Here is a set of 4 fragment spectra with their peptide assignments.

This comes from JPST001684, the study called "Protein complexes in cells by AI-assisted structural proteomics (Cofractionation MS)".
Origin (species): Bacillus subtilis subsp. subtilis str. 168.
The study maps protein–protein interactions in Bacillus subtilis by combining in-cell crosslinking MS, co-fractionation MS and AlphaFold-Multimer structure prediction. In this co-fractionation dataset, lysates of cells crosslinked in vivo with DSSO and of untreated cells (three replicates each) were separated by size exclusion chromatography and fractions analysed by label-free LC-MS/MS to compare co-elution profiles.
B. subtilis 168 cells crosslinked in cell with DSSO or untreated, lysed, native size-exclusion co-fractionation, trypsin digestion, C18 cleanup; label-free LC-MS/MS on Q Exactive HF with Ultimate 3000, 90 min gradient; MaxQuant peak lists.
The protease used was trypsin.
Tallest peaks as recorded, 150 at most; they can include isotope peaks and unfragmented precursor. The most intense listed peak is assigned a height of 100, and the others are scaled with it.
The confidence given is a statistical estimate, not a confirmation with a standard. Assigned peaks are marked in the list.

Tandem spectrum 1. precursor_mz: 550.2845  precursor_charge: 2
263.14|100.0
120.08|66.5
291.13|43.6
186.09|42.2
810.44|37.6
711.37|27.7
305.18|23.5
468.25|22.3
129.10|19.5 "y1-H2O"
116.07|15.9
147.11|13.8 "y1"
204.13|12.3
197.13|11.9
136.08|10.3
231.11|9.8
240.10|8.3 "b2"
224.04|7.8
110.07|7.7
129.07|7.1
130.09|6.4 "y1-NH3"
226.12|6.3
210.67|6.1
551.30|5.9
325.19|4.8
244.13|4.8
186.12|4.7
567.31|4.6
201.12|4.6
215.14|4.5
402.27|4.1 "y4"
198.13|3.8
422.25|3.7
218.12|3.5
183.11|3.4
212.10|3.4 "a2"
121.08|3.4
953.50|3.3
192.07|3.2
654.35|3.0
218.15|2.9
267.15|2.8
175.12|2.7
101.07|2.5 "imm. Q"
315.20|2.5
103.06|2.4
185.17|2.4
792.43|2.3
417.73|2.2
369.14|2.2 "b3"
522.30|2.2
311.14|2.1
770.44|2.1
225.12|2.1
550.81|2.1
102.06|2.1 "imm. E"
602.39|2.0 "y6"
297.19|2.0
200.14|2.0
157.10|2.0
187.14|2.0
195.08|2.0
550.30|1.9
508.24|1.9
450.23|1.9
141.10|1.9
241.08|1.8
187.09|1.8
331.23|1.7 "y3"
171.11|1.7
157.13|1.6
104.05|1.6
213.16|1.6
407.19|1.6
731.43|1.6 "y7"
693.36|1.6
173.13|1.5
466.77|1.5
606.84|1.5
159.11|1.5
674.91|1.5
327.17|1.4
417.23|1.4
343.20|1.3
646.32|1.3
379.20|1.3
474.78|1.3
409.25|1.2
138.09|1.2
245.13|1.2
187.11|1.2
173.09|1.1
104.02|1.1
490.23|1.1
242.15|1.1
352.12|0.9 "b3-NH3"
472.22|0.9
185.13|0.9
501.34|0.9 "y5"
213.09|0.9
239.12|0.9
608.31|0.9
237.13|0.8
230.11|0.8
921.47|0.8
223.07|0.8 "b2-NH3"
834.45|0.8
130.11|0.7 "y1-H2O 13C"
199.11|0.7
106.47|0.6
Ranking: {"(pyro)-QQEETVAALK": "85%", "(pyro)-QQEETVALAK": "5%"}
These differ by one swap of neighbours.

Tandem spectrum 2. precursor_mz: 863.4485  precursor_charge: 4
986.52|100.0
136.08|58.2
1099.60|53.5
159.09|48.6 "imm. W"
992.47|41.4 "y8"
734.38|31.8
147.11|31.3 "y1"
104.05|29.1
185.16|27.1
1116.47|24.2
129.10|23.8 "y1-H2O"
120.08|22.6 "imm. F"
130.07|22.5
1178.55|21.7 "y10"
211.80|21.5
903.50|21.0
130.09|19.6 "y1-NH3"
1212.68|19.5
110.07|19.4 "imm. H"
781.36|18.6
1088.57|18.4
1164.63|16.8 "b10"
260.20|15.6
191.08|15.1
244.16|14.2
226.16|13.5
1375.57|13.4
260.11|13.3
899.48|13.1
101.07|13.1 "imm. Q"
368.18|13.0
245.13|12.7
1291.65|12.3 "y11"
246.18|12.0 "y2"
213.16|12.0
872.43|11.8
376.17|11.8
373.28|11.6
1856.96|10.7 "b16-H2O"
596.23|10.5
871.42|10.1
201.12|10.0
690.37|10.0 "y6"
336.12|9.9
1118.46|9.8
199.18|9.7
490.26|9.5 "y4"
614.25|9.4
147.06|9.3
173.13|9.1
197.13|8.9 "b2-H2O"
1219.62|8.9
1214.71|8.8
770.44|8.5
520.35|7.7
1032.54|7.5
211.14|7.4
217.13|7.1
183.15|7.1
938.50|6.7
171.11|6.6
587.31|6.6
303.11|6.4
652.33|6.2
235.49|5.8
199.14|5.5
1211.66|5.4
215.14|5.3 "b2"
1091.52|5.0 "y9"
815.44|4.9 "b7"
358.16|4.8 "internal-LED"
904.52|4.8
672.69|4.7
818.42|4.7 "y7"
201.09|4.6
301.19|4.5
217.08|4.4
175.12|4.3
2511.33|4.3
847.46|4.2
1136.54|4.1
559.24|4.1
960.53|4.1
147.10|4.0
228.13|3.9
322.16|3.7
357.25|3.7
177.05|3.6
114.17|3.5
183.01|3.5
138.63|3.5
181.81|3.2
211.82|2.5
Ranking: {"TIREDTVHIVPHEFVTWVLSVC[+71.0371]QSLEDVK": "90%"}

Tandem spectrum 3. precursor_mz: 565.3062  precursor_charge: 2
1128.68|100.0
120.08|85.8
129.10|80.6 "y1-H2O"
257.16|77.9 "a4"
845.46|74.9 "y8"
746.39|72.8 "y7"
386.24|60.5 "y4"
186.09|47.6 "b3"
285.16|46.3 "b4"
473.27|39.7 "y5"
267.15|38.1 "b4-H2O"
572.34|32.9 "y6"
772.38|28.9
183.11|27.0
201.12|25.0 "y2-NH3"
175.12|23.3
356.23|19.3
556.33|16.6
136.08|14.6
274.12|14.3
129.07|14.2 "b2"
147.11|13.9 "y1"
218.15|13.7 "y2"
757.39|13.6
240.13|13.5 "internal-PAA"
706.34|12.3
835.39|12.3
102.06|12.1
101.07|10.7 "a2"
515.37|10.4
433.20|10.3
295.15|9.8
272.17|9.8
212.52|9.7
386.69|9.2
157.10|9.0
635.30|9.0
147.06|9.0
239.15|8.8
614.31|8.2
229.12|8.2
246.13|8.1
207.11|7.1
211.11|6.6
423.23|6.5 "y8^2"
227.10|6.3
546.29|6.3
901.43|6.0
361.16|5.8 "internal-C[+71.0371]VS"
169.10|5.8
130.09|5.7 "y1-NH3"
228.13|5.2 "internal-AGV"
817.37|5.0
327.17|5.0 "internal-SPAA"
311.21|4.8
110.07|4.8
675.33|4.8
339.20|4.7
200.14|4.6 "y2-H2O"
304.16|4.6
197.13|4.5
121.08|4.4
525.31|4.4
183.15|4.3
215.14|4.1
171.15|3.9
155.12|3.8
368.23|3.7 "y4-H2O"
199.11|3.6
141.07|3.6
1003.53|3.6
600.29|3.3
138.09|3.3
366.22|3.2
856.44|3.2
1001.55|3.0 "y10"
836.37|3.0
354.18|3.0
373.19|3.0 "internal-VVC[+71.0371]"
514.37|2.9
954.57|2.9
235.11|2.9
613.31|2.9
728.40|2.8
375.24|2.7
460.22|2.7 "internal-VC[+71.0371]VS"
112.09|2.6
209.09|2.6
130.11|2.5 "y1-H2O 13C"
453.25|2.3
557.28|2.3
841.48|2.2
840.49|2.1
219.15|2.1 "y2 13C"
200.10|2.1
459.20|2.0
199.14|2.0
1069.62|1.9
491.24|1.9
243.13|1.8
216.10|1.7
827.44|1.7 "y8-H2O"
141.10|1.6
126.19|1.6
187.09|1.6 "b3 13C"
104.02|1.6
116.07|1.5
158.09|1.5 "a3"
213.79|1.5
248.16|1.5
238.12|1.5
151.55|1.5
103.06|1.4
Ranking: {"GAGVVC[+71.0371]VSPAAK": "90%"}

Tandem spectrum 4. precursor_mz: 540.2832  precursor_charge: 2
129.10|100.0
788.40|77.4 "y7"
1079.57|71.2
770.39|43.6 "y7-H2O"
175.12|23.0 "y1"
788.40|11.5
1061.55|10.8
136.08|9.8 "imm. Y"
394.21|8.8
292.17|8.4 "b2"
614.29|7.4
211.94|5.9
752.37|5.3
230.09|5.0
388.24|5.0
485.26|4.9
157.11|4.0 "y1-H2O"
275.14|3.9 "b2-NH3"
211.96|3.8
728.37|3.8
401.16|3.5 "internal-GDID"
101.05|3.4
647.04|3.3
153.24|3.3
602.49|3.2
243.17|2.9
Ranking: {"KYGRGDIDR": "90%"}